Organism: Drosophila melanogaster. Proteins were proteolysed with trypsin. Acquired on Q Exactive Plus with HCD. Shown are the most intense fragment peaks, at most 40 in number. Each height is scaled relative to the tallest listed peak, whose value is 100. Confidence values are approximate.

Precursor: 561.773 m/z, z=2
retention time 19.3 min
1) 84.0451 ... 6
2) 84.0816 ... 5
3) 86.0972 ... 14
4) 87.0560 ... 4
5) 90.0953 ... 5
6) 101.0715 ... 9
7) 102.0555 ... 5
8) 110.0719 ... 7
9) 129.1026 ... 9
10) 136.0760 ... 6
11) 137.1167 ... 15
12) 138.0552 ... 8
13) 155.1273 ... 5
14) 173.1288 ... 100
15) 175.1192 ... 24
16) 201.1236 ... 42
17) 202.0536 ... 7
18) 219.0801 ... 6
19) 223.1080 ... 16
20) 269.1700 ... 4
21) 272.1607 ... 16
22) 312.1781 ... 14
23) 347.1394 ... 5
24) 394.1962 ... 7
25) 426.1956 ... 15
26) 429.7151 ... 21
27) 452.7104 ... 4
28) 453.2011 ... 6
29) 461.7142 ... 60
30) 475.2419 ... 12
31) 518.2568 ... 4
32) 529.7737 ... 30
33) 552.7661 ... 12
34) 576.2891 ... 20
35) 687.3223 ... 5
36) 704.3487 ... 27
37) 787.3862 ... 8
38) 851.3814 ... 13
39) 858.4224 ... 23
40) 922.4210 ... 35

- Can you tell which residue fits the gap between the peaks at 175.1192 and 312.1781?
  The separation is 137.0589, consistent with histidine (H) at residue mass 137.0589.

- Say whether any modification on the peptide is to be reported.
  Yes, the peptide is modified: oxidation on M4.

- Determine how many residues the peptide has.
  It contains 9 residues.

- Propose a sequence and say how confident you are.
  SIAM(+15.99)QTYHR
Match probability: 0.99

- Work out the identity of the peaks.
  imm Q-NH3 at 84.0451 | imm L/I at 86.0972 | imm Q at 101.0715 | imm H at 110.0719 | imm Y at 136.0760 | a2 at 173.1288 | y1 at 175.1192 | b2 at 201.1236 | int(AM(+15.99)) at 219.0801 | b3 at 272.1607 | y2 at 312.1781 | int(AM(+15.99)Q) at 347.1394 | y6-CH4SO++ at 394.1962 | y6++ at 426.1956 | y7-CH4SO++ at 429.7151 | y7-H2O++ at 452.7104 | y7-NH3++ at 453.2011 | y7++ at 461.7142 | y3 at 475.2419 | y8++ at 518.2568 | p-CH4SO++ at 529.7737 | p-H2O++ at 552.7661 | y4 at 576.2891 | y5-NH3 at 687.3223 | y5 at 704.3487 | y6-CH4SO at 787.3862 | y6 at 851.3814 | y7-CH4SO at 858.4224 | y7 at 922.4210

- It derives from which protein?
  Protein-lysine N-methyltransferase SMYD4 (Smyd4-4, Q7KMH5), residues 259 to 267 (shared; other genes: 1).

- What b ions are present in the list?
  b2 and b3.

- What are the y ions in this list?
  y1, y2, y3, y4, y5, y6, y7 and y8.